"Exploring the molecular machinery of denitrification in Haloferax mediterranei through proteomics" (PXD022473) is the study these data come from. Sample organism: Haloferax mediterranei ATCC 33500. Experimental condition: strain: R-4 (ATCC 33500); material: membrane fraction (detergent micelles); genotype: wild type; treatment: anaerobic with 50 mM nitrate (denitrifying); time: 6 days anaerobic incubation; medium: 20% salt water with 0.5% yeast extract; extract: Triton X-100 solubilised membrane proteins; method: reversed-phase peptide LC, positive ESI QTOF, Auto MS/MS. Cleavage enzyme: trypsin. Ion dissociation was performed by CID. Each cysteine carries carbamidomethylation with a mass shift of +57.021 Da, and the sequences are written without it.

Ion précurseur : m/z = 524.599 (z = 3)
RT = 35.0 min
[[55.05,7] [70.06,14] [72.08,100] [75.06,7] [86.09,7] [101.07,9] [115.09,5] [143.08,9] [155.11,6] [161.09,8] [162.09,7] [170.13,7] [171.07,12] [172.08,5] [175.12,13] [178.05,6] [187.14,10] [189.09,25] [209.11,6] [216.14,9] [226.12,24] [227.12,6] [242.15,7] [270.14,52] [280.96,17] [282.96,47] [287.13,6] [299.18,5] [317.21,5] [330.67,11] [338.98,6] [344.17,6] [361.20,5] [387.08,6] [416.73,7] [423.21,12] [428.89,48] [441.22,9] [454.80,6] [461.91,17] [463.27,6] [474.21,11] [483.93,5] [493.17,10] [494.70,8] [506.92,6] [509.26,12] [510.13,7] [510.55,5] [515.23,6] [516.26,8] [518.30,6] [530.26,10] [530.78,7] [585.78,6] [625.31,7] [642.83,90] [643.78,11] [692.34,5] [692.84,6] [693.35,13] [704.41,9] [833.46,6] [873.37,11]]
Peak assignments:
| m/z | ion |
|---|---|
| 70.06 | Imm-P |
| 72.08 | Imm-V |
| 161.09 | a(2) |
| 175.12 | y(1) |
| 189.09 | b(2) |
| 270.14 | b(3)-H2O |
| 330.67 | y(5) 2+ |
| 423.21 | y(3)-NH3 |
| 428.89 | y(11) 3+ |
| 461.91 | y(12) 3+ |
| 585.78 | y(10)-NH3 2+ |
| 642.83 | y(11) 2+ |
Peptide call: STVPQLGQTGYHQR
Estimated confidence: 90%
Not ruled out: nothing close
Mods: none; Matched intensity: 47%; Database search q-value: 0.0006; Protein match: Large ribosomal subunit protein uL3 (rplC, I3R7Q9); Residues whose order the peaks leave open: S1-T2, P4-T9, G10-Q13